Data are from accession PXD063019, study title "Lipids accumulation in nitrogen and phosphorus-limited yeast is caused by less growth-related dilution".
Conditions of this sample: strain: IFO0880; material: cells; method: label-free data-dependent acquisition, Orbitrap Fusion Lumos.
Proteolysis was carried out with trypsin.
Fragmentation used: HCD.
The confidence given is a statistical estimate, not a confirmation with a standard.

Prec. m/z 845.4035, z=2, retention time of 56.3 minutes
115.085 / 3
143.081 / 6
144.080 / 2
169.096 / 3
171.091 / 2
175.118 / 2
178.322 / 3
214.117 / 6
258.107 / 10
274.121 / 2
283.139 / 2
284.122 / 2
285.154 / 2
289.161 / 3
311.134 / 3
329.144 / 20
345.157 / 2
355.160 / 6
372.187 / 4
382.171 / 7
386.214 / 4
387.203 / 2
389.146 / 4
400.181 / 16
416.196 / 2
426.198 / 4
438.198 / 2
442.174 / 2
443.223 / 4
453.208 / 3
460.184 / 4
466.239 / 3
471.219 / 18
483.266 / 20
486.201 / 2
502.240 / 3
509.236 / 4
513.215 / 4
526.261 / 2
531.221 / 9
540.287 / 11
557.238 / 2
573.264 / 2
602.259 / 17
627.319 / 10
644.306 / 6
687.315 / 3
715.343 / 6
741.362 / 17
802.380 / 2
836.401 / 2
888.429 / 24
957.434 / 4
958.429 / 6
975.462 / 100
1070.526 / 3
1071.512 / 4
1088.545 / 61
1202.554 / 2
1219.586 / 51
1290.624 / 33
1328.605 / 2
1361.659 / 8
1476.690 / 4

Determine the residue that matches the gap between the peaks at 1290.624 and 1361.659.
The separation is 71.035, consistent with alanine (A) at residue mass 71.037.

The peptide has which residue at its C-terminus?
R, that is, arginine.

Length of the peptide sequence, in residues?
It has 18 residues.

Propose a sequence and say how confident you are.
AAADAAMISFNSGPPGGR
Assignment confidence: 99%

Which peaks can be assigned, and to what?
115.085 -> a2, 143.081 -> b2, 175.118 -> y1, 214.117 -> b3, 258.107 -> int AAD, 274.121 -> int AAM, 289.161 -> y3, 311.134 -> b4-H2O, 329.144 -> b4, 372.187 -> a5, 382.171 -> b5-H2O, 386.214 -> y4, 387.203 -> int AAMI, 389.146 -> int DAAM, 400.181 -> b5, 443.223 -> a6, 453.208 -> b6-H2O, 466.239 -> y5-NH3, 471.219 -> b6, 483.266 -> y5, 540.287 -> y6, 602.259 -> b7, 627.319 -> y7, 715.343 -> b8, 741.362 -> y8, 802.380 -> b9, 836.401 -> prec-H2O 2+, 888.429 -> y9, 958.429 -> y10-NH3, 975.462 -> y10, 1070.526 -> y11-H2O, 1071.512 -> y11-NH3, 1088.545 -> y11, 1202.554 -> y12-NH3, 1219.586 -> y12, 1290.624 -> y13, 1361.659 -> y14, 1476.690 -> y15

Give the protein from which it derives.
BY PROTMAP: gi|472581057|gb|EMS18812.1| ubiquitin-protein ligase Sel1/Ubx2 [Rhodosporidium toruloides NP11] gi|647403173|emb|CDR49331.1| RHTO0S25e01464g1_1 [Rhodosporidium toruloides] (FGENESH: predicted gene_9.370, A0A0K3CJR6, Rhodotorula toruloides), residues 350 to 367; the same sequence is also encoded elsewhere (other genes: 2).

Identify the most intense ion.
m/z 975.462 is y10: the last 10 residues (SFNSGPPGGR), charge 1+.